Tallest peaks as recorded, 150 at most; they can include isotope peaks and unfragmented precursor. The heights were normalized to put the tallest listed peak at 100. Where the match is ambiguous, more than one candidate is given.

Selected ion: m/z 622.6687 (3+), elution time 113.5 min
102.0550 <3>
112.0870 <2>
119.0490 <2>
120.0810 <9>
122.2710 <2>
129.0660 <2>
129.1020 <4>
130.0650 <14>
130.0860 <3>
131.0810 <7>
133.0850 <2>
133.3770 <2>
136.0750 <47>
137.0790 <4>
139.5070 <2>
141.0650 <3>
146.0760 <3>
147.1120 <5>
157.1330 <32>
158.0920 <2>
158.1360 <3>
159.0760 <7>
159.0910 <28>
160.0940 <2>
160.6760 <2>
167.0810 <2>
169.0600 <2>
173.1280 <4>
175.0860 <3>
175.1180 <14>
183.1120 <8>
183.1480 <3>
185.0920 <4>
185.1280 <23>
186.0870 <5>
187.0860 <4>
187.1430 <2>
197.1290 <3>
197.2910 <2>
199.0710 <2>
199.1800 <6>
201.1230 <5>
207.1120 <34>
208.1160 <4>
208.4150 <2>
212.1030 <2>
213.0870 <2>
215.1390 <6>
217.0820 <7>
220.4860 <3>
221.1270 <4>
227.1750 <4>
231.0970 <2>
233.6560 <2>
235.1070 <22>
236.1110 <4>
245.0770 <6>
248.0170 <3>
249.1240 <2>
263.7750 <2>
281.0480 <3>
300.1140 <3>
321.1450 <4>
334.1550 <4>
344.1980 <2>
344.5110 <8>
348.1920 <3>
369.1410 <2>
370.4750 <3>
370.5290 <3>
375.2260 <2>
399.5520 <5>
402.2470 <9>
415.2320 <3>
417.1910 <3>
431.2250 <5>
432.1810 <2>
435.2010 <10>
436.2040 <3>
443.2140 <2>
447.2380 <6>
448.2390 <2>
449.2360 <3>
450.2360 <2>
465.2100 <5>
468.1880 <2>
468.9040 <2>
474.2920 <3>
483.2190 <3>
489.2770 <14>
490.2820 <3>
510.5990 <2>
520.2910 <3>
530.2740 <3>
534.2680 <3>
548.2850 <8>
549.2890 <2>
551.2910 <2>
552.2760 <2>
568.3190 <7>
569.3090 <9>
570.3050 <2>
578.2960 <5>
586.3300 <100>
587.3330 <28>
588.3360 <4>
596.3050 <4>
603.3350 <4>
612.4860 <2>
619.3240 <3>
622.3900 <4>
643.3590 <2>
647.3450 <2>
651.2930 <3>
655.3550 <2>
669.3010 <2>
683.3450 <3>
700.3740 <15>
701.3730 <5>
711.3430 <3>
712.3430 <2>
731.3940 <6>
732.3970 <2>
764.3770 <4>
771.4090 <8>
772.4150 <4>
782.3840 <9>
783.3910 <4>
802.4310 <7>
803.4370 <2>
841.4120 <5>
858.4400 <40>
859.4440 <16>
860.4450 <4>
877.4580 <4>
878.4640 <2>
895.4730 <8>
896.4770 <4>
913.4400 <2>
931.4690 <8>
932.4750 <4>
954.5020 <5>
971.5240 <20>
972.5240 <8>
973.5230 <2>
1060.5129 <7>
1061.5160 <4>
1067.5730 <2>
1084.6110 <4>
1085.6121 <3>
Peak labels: 175.1180 y1 +R, 402.2470 y3 +IN, 489.2770 y4 +S, 586.3300 y5 +P, 700.3740 y6 +N, 771.4090 y7 +A, 858.4400 y8 +S, 971.5240 y9 +L, 1084.6110 y10 +L, 235.1070 b2 +YA, 348.1920 b3 +I, 449.2360 b4 +T, 596.3050 b5 +F, 782.3840 b6 +W, 895.4730 b7 +L, 158.0920 y1-NH3, 568.3190 y5-H2O, 569.3090 y5-NH3, 683.3450 y6-NH3, 841.4120 y8-NH3, 954.5020 y9-NH3, 1067.5730 y10-NH3, 431.2250 b4-H2O, 578.2960 b5-H2O, 764.3770 b6-H2O, 877.4580 b7-H2O, 207.1120 a2, 131.0810 internal SA-CO, 141.0650 internal SA-H2O, 159.0760 internal SA, 167.0810 internal PS-H2O, 173.1280 internal LS-CO, 183.1120 internal LS-H2O, 185.0920 internal PS, 186.0870 internal AN, 187.1430 internal IT-CO, 197.1290 internal IT-H2O, 199.1800 internal LL-CO, 201.1230 internal LS, 212.1030 internal NP, 215.1390 internal IT, 221.1270 internal TF-CO, 227.1750 internal LL, 249.1240 internal TF, 334.1550 internal FW, 417.1910 internal TFW-H2O, 435.2010 internal TFW, 447.2380 internal FWL, 548.2850 internal ITFW, 112.0870 immonium R-NH3, 120.0810 immonium F, 136.0750 immonium Y, 159.0910 immonium W, 137.0790 immonium Y iso1, 160.0940 immonium W iso1, 208.1160 a2 iso1, 236.1110 b2 iso1, 436.2040 internal TFW iso1, 448.2390 internal FWL iso1, 450.2360 b4 iso1, 490.2820 y4 iso1, 549.2890 internal ITFW iso1, 587.3330 y5 iso1, 588.3360 y5 iso2, 701.3730 y6 iso1, 772.4150 y7 iso1, 783.3910 b6 iso1, 859.4440 y8 iso1, 860.4450 y8 iso2, 878.4640 b7-H2O iso1, 896.4770 b7 iso1, 972.5240 y9 iso1, 973.5230 y9 iso2, 1085.6121 y10 iso1
Suggested sequence: YAITFWLLSANPSINR
How sure: near certain
Close rivals: none found
Mods: none | Theoretical neutral mass: 1864.9836 Da | Precursor error: +0.4 ppm | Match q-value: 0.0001 | From protein: Glycerol-3-phosphate acyltransferase (plsB, P58130) | Precursor neutral mass: 1864.984 Da
Apparently also in the isolation window: ALEEAGAEVEVK (2+, m/z 622.82): 147.1120 y1, 185.1280 b2, 375.2260 y3, 443.2140 b4, 474.2920 y4, 603.3350 y5, 731.3940 y7, 802.4310 y8, 931.4690 y9, 1060.5129 y10

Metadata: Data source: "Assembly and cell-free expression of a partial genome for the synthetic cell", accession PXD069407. A multicistronic plasmid carrying several genes relevant to a synthetic cell, forming a partial minimal genome, was expressed in the recombinant PURE cell-free system. The sample: material: cell-free expression reaction (PURE system); time: 16 h at 37 °C; extract: tryptic digest. Proteolysis: trypsin. Spectra from Q Exactive.